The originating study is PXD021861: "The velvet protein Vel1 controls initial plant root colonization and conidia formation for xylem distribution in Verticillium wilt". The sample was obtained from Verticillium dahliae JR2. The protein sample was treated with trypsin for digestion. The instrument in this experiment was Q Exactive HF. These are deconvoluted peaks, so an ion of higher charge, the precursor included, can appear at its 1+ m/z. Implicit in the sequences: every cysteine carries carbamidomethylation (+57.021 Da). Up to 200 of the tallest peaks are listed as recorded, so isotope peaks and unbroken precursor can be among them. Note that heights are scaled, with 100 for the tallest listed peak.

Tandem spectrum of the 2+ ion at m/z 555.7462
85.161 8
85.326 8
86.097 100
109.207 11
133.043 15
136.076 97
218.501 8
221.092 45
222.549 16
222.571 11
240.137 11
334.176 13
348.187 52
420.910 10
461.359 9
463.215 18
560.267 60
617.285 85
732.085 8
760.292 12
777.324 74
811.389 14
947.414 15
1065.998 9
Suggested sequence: YGLCGPN(deam)GSGK
Reliability: 0.98
Modified residues: deamidation on N7 | Calculated monoisotopic mass: 1109.4812 Da | Mass error: -3.0 ppm | Intensity explained: 83% | Measured neutral mass: 1109.478 Da | Order not fixed by the main ion series: G8-K11
Identified fragments: 86.097 (imm L/I); 133.043 (imm C(cam)); 136.076 (imm Y); 221.092 (b2); 334.176 (b3); 348.187 (y4); 463.215 (y5); 560.267 (y6); 617.285 (y7); 760.292 (y8-NH3); 777.324 (y8); 947.414 (y10)